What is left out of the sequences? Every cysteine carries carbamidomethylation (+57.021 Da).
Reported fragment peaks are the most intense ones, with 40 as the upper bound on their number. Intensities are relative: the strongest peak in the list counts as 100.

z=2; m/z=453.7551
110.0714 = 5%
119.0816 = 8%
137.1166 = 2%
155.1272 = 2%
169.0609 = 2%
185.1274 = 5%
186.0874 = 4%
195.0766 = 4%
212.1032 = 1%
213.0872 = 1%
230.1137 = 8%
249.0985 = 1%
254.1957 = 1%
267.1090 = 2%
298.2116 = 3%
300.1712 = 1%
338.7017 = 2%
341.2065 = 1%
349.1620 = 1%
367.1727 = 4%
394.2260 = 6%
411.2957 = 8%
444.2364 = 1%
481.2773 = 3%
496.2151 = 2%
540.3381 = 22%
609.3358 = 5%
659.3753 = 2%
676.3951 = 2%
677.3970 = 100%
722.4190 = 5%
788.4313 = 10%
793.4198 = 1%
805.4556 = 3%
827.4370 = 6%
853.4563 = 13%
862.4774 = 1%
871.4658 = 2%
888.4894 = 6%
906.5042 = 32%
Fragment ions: 185.13 (y1 +R(+10)), 298.21 (y2 +L), 411.30 (y3 +I), 540.34 (y4 +E), 677.40 (y5 +H), 805.46 (y6 +Q), 230.11 (b2 +TQ), 367.17 (b3 +H), 496.22 (b4 +E), 788.43 (y6-NH3), 394.23 (y6-H2O++), 212.10 (b2-H2O), 213.09 (b2-NH3), 349.16 (b3-H2O), 906.50 (parent), 249.10 (internal-HE-H2O), 267.11 (internal-HE), 110.07 (H immonium)
ID: TQHEILR(+10) [99%]
Mods: a heavy SILAC label on R7
Monoisotopic mass: 905.4958 Da
Precursor error: -0.2 ppm
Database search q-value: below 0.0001
Source protein: Protein ERGIC-53 (LMAN1, P49257)
Measured neutral mass: 905.496 Da
Order not fixed by the main ion series: none

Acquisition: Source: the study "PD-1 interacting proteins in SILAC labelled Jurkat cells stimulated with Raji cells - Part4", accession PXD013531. Taxon: Homo sapiens. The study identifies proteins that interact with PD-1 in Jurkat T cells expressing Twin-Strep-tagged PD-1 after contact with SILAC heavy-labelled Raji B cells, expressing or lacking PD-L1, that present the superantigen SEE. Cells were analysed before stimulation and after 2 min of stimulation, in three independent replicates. The protease used was trypsin. The instrument was Orbitrap Fusion Lumos. Fragments with a clear isotope pattern were recalculated as singly charged ions.